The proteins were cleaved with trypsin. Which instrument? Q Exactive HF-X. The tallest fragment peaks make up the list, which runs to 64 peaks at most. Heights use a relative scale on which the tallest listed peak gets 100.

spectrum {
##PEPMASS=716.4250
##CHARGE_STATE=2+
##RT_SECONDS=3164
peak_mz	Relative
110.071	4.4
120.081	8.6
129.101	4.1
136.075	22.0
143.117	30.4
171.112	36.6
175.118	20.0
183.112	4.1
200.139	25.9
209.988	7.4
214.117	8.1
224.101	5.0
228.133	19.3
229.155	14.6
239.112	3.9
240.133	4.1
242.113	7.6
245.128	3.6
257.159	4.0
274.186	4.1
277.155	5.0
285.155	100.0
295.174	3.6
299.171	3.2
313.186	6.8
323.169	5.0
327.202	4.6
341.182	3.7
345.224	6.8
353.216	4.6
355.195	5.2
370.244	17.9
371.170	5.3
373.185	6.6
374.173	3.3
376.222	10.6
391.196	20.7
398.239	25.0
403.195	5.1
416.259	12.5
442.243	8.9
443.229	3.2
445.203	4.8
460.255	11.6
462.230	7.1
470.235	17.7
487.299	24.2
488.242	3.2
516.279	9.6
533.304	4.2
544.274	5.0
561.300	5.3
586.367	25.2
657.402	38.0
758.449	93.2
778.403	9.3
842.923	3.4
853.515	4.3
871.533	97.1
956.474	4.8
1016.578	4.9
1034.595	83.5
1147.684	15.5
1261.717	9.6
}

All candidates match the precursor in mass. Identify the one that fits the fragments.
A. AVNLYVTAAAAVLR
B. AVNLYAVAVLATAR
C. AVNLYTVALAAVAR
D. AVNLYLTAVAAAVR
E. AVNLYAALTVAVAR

D (AVNLYLTAVAAAVR). Series b and y, matched ions: 9 for A, 9 for B, 13 for C, 17 for D and 12 for E.

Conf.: 0.90
Assignments:
immonium Y 136.075
a2 143.117
b2 171.112
y1 175.118
int. NL-CO 200.139
int. VN 214.117
int. NL 228.133
a3 257.159
y2 274.186
int. LY 277.155
b3 285.155
int. AVAA 313.186
int. VNL 327.202
y3 345.224
a4 370.244
int. NLY 391.196
b4 398.239
y4 416.259
y5 487.299
a5 533.304
b5-NH3 544.274
b5 561.300
y6 586.367
y7 657.402
y8 758.449
y9-H2O 853.515
y9 871.533
b10 1016.578
y10 1034.595
y11 1147.684
y12 1261.717